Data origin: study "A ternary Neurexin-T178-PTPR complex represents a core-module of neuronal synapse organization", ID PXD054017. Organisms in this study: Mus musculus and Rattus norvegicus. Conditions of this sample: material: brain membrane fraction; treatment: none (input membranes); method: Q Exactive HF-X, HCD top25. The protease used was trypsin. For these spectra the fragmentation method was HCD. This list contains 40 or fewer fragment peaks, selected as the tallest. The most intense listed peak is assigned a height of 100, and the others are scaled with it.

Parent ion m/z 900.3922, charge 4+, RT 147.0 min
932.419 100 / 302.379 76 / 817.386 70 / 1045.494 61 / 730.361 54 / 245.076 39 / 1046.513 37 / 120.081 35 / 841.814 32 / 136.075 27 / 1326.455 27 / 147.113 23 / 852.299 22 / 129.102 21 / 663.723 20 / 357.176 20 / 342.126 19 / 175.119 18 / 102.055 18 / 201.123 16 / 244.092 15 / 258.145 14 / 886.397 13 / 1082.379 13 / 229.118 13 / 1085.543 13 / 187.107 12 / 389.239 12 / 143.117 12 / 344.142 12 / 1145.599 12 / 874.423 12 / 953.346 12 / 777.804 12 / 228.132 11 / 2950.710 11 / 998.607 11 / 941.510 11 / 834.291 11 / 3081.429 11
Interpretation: EHFC[+57.0215]DYTEDELNEILNGMDEVLDSPEDLEK
Posterior probability: 90%
Molecular formula: C152H228N36O61S2; Theoretical neutral mass: 3597.5287 Da; Precursor mass error: +3.1 ppm; Organism: Mus musculus; Measured neutral mass: 3597.540 Da; Order not fixed by the main ion series: E1-Y6, D9-E10, L11-E13, I14-V21, P25-D27, L28-E29
Peaks accounted for:
932.419 → y8
817.386 → y7
1045.494 → y9
730.361 → y6
245.076 → internal ED
1046.513 → y9 M+1
120.081 → F immonium
841.814 → b13^2+
136.075 → Y immonium
1326.455 → b10
147.113 → y1
852.299 → b6
129.102 → y1-H2O
663.723 → b10^2+
357.176 → y6-NH3^2+
342.126 → internal PED
102.055 → a1
201.123 → internal EV-CO
244.092 → internal NE
258.145 → y2-H2O
1082.379 → b8
229.118 → internal EV
389.239 → y3
344.142 → internal DEV
953.346 → b7
228.132 → internal LN
834.291 → b6-H2O